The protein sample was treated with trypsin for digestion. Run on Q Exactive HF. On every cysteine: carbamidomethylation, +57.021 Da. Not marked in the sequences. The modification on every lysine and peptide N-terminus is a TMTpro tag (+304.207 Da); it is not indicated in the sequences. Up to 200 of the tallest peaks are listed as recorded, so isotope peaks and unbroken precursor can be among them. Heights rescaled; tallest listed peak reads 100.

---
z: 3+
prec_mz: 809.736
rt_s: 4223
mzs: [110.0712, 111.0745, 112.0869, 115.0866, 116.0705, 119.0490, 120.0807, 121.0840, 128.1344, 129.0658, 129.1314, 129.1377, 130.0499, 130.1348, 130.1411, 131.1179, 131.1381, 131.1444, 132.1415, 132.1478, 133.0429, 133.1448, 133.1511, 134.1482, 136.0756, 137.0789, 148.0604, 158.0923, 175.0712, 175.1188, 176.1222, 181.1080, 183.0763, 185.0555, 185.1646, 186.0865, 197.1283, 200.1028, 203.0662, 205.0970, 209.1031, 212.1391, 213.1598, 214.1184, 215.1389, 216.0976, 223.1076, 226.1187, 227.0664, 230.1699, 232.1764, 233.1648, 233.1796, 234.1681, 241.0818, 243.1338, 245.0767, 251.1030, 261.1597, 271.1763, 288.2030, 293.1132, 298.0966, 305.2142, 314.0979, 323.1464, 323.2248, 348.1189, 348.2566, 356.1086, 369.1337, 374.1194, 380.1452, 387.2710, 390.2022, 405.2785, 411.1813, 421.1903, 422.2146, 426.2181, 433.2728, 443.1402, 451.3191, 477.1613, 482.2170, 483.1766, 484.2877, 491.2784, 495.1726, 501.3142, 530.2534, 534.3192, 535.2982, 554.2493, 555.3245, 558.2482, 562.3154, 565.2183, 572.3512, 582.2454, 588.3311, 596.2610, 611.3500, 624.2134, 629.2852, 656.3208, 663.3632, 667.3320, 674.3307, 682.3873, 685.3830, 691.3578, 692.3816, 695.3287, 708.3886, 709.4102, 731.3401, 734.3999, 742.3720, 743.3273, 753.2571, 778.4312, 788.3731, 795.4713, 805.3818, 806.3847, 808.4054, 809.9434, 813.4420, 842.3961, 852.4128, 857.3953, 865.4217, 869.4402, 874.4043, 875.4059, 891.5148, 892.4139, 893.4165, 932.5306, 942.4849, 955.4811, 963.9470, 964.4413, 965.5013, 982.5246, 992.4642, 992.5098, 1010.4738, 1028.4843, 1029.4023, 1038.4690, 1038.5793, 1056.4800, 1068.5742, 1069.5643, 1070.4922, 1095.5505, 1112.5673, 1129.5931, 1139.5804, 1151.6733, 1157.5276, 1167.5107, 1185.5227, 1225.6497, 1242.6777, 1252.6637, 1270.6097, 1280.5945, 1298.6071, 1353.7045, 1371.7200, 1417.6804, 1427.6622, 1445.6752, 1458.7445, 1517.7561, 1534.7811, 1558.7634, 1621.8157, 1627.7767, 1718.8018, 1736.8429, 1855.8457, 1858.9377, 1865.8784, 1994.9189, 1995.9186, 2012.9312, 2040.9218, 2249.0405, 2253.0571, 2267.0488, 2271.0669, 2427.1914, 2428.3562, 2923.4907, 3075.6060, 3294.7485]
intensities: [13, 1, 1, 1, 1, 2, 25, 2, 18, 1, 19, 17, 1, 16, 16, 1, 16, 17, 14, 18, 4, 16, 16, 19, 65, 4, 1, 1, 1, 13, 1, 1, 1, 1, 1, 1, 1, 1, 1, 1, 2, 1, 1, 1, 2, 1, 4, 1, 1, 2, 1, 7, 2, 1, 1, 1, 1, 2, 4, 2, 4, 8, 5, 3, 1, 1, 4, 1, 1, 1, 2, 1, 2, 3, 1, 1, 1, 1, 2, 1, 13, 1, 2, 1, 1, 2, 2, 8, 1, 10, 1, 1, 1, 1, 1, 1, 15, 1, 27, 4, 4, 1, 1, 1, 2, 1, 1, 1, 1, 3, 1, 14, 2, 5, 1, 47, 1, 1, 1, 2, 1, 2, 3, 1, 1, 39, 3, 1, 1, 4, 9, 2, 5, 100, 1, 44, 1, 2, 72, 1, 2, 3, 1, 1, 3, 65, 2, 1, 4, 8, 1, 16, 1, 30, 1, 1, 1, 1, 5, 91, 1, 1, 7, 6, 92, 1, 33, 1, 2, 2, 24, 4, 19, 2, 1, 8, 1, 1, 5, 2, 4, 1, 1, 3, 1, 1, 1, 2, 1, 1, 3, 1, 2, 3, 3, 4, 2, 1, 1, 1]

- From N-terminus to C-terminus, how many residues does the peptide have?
  17 amino acid residues.

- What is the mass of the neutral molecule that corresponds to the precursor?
  Take the m/z, subtract 1.00728, multiply what remains by 3, and you get 2426.186 Da.

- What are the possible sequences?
  QEEDSYEIFICHANVIR - 99%

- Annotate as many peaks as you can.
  {"110.0712": "imm(H)", "111.0745": "imm(H) M+1", "112.0869": "imm(R-NH3)", "120.0807": "imm(F)", "121.0840": "imm(F) M+1", "128.1344": "reporter", "129.1314": "reporter", "129.1377": "reporter", "130.1348": "reporter", "130.1411": "reporter", "131.1381": "reporter", "131.1444": "reporter", "132.1415": "reporter", "132.1478": "reporter", "133.0429": "imm(C(cam))", "133.1448": "reporter", "133.1511": "reporter", "134.1482": "reporter", "136.0756": "imm(Y)", "137.0789": "imm(Y) M+1", "158.0923": "y1-NH3", "175.0712": "int(DS-CO)", "175.1188": "y1", "176.1222": "y1 M+1", "181.1080": "int(HA-CO)", "185.0555": "int(DS-H2O)", "185.1646": "int(VI-CO)", "186.0865": "int(AN)", "203.0662": "int(DS)", "209.1031": "int(HA)", "213.1598": "int(VI)", "214.1184": "int(NV)", "215.1389": "int(EI-CO)", "223.1076": "int(SY-CO)", "227.0664": "int(ED-H2O)", "233.1648": "int(IF-CO)", "234.1681": "int(IF-CO) M+1", "243.1338": "int(EI)", "245.0767": "int(ED)", "251.1030": "int(SY)", "261.1597": "int(IF)", "271.1763": "y2-NH3", "288.2030": "y2", "293.1132": "int(YE)", "298.0966": "int(CH)", "305.2142": "intact tag", "323.1464": "int(HAN)", "356.1086": "int(EED-H2O)", "369.1337": "int(CHA)", "374.1194": "int(EED)", "380.1452": "int(SYE)", "387.2710": "y3", "390.2022": "int(EIF)", "405.2785": "a1", "411.1813": "int(ICH)", "421.1903": "int(FIC)", "422.2146": "int(HANV)", "433.2728": "b1", "482.2170": "int(ICHA)", "483.1766": "int(CHAN)", "484.2877": "y4-NH3", "495.1726": "int(EDSY)", "501.3142": "y4", "534.3192": "a2", "555.3245": "y5-NH3", "558.2482": "int(FICH)", "562.3154": "b2", "572.3512": "y5", "663.3632": "a3", "674.3307": "b3-NH3", "691.3578": "b3", "692.3816": "y6-NH3", "709.4102": "y6", "788.3731": "b4-H2O", "806.3847": "b4", "852.4128": "y7-NH3", "865.4217": "a5", "869.4402": "y7", "875.4059": "b5-H2O", "893.4165": "b5", "963.9470": "b13++", "964.4413": "b13++ M+1", "965.5013": "y8-NH3", "982.5246": "y8", "1028.4843": "a6", "1038.4690": "b6-H2O", "1056.4800": "b6", "1070.4922": "b15++", "1112.5673": "y9-NH3", "1129.5931": "y9", "1157.5276": "a7", "1167.5107": "b7-H2O", "1185.5227": "b7", "1225.6497": "y10-NH3", "1242.6777": "y10", "1270.6097": "a8", "1280.5945": "b8-H2O", "1298.6071": "b8", "1353.7045": "y11-H2O", "1371.7200": "y11", "1417.6804": "a9", "1427.6622": "b9-H2O", "1445.6752": "b9", "1517.7561": "y12-NH3", "1534.7811": "y12", "1558.7634": "b10", "1621.8157": "y13", "1718.8018": "b11", "1736.8429": "y14", "1855.8457": "b12", "1865.8784": "y15", "1994.9189": "y16", "1995.9186": "y16 M+1", "2012.9312": "a14", "2040.9218": "b14", "2427.1914": "precursor"}

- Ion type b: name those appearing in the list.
  b1, b2, b3, b4, b5, b6, b7, b8, b9, b10, b11, b12, b13, b14 and b15.

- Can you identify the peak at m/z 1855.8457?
  m/z: 1855.8457 | Ion: b12 | Description: the first 12 residues (QEEDSYEIFICH), charge 1+